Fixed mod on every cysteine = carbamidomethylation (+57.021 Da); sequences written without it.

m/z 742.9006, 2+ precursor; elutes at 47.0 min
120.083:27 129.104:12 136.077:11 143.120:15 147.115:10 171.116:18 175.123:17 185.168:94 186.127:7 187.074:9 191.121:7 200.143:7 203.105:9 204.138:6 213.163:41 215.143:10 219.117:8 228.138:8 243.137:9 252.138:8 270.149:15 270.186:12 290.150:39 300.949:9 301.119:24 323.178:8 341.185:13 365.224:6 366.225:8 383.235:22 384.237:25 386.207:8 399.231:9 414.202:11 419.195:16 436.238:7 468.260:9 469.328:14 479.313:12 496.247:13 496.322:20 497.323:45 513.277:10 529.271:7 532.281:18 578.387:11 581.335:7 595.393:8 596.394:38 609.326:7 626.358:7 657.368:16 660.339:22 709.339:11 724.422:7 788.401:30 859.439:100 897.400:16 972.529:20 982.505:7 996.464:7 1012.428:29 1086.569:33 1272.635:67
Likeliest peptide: LVGENIAQQLEN(deam)R
P(correct): 0.99
Share of listed intensity explained: 54%
Protein match: Small ribosomal subunit protein uS3 (rpsC, A0A1D2KUI7)
Taxon: Brochothrix thermosphacta
Observed mass: 1483.787 Da
Peak identities:
120.083 27 ?
129.104 12 ?
136.077 11 ?
143.120 15 ?
147.115 10 ?
171.116 18 ?
175.123 17 y1+
185.168 94 a2+
186.127 7 ?
187.074 9 GE internal
191.121 7 ?
200.143 7 NI-CO internal
203.105 9 ?
204.138 6 ?
213.163 41 b2+
215.143 10 LE-CO internal
219.117 8 ?
228.138 8 NI internal
243.137 9 LE internal
252.138 8 ?
270.149 15 ?
270.186 12 b3+
290.150 39 y2+
300.949 9 ?
301.119 24 GEN internal
323.178 8 ?
341.185 13 ?
365.224 6 ?
366.225 8 ?
383.235 22 ?
384.237 25 ?
386.207 8 ?
399.231 9 b4+
414.202 11 GENI internal
419.195 16 y3+
436.238 7 ?
468.260 9 ?
469.328 14 ?
479.313 12 ?
496.247 13 b5-NH3+
496.322 20 ?
497.323 45 ?
513.277 10 b5+
529.271 7 ?
532.281 18 y4+
578.387 11 ?
581.335 7 ?
595.393 8 ?
596.394 38 ?
609.326 7 ?
626.358 7 b6+
657.368 16 ?
660.339 22 y5+
709.339 11 ?
724.422 7 ?
788.401 30 y6+
859.439 100 y7+
897.400 16 ?
972.529 20 y8+
982.505 7 ?
996.464 7 ?
1012.428 29 ?
1086.569 33 y9+
1272.635 67 y11+

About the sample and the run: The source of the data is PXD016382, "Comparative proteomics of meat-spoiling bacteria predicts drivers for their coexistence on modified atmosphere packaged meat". Experimental condition: material: bacterial cells; medium: meat simulation medium; time: exponential growth phase. Digestion enzyme: trypsin. Setup: Q Exactive HF-X, HCD.